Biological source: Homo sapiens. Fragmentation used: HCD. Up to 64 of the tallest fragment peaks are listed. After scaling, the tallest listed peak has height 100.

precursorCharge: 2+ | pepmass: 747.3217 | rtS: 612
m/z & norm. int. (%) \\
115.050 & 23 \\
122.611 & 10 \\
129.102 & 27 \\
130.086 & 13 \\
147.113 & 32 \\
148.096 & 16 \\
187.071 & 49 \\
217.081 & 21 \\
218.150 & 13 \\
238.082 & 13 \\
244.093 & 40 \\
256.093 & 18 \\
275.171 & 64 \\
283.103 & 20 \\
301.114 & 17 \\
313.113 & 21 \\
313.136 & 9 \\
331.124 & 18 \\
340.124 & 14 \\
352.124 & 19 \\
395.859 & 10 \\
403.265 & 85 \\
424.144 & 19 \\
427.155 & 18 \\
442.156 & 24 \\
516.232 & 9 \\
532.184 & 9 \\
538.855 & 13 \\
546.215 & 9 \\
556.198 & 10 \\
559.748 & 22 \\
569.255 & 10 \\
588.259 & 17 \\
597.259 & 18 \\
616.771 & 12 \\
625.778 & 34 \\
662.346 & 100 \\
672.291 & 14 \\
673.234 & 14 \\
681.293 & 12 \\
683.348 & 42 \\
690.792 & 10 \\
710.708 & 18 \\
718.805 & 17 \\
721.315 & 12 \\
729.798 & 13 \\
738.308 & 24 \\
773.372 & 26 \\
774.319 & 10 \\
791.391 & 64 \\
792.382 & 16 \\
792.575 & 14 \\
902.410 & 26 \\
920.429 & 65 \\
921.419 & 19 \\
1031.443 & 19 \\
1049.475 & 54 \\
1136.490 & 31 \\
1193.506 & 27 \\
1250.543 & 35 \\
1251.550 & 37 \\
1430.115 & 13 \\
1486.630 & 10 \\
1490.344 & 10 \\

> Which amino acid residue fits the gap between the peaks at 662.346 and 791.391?
Peak-to-peak difference 129.045; matches glutamate (E), residue mass 129.043.

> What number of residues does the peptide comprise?
16 residues.

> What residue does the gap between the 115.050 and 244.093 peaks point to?
Difference 129.043, in line with glutamate (E) (residue mass 129.043).

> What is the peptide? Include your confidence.
GGEGGSEEEGSDKGAK, confident

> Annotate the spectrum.
147.113 = y_1, 218.150 = y_2, 275.171 = y_3, 403.265 = y_4, 662.346 = y_7, 791.391 = y_8, 920.429 = y_9, 1049.475 = y_10, 597.259 = y_12²⁺, 1250.543 = y_13, 625.778 = y_13²⁺, 718.805 = y_15²⁺, 115.050 = b_2, 244.093 = b_3, 301.114 = b_4, 129.102 = y_1-H2O, 130.086 = y_1-NH3, 773.372 = y_8-H2O, 902.410 = y_9-H2O, 516.232 = y_10-H2O²⁺, 559.748 = y_11-H2O²⁺, 588.259 = y_12-H2O²⁺, 616.771 = y_13-H2O²⁺, 681.293 = y_14-H2O²⁺, 283.103 = b_4-H2O, 340.124 = b_5-H2O, 427.155 = b_6-H2O, 556.198 = b_7-H2O, 738.308 = precursor-H2O²⁺, 187.071 = internal GE, 217.081 = internal SE, 331.124 = internal EGGS, 1251.550 = y_13 M+1

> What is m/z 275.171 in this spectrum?
The ion at m/z 275.171 is y_3, corresponding to the last 3 residues (GAK), charge 1+.

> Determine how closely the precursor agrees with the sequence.
theoretical_mz=747.3212; error=+0.7 ppm.

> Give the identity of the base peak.
Ion y_7 is the peak at m/z 662.346: the last 7 residues (GSDKGAK), charge 1+.